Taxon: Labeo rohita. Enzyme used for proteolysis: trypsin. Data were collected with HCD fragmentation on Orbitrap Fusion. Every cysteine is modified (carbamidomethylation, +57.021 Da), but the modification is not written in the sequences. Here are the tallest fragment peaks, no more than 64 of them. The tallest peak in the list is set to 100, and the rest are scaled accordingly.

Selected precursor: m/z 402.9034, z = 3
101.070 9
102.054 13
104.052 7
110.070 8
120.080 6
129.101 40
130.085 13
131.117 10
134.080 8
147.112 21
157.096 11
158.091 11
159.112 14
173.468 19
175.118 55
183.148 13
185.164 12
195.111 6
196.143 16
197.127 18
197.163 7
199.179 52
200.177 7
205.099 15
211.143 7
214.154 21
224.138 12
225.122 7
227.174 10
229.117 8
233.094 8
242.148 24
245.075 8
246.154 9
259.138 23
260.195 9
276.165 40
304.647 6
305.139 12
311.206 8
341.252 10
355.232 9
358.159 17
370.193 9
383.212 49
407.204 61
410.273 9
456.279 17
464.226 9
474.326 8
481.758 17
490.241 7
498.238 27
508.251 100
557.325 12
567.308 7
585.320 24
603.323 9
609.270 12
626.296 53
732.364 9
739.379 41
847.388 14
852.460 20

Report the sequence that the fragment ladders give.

From precursor m/z 402.9034 and charge 3+, the neutral mass comes to 1205.688 Da.

y series, read from the C-terminus, beginning at water plus a proton (19.018):
y1 175.118: +156.100 = R
y2 246.154: +71.036 = A
y3 383.212: +137.058 = H
y4 498.238: +115.026 = D
y5 626.296: +128.058 = Q
y6 739.379: +113.083 = L/I
y7 852.460: +113.081 = L/I
From the last y ion to the intact peptide (MH+): 354.24 = residues left unassigned

b-ion ladder, read starting at the N-terminus, from a single proton (1.007):
b2 227.174: +226.167 = a mass that would fit L/I + L/I
b3 355.232: +128.058 = Q

Sequence with mass gaps: <226.167>QLLQDHAR. Each L may be isoleucine.

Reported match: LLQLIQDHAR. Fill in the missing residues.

Gap 226.167 -> LL (226.168)
Total: 1205.688 Da calculated, 1205.688 Da from the precursor.

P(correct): 0.99
Labelled peaks: 101.070 = imm Q, 110.070 = imm H, 158.091 = y1-NH3, 175.118 = y1, 199.179 = a2, 227.174 = b2, 246.154 = y2, 304.647 = y5-H2O++, 305.139 = y5-NH3++, 355.232 = b3, 370.193 = y6++, 383.212 = y3, 481.758 = y8-H2O++, 498.238 = y4, 609.270 = y5-NH3, 626.296 = y5, 739.379 = y6, 852.460 = y7
Probably co-isolated: KVLDELTMTR (3+, m/z 402.56): 276.165 = y2, 341.252 = b3, 407.204 = y3, 456.279 = b4, 508.251 = y4, 585.320 = b5